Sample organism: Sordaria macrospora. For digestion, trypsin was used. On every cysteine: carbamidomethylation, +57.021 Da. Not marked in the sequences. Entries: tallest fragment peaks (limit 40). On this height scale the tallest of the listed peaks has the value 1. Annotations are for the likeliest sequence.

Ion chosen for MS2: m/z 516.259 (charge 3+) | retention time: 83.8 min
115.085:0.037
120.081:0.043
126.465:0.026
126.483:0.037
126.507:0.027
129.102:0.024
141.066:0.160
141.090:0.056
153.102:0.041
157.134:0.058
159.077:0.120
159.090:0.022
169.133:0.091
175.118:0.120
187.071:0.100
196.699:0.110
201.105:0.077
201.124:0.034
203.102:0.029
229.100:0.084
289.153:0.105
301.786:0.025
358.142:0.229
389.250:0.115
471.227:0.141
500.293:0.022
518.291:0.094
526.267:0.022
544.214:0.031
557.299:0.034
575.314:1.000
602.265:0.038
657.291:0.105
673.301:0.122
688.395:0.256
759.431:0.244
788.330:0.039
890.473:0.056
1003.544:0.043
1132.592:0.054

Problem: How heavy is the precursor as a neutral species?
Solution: A neutral mass of 1545.755 Da follows from (m/z − 1.00728) × 3.

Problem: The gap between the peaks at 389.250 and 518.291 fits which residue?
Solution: The residue matching the gap of 129.041 is glutamate (E), residue mass 129.043.

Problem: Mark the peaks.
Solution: 175.118: y1 +R; 389.250: y3 +TL; 518.291: y4 +E; 575.314: y5 +G; 688.395: y6 +L; 759.431: y7 +A; 890.473: y8 +M; 1132.592: y10 +EL; 187.071: b2 +AD; 657.291: b6; 788.330: b7 +M; 557.299: y5-H2O; 159.077: a2; 201.105: int PM-CO; 229.100: int PM; 358.142: int PME; 471.227: int PMEL; 602.265: int PMELM; 673.301: int PMELMA

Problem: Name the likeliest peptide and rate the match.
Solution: {"ADPMELMALGETLR": "99%"}

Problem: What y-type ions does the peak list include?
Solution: y1, y3, y4, y5, y6, y7, y8 and y10.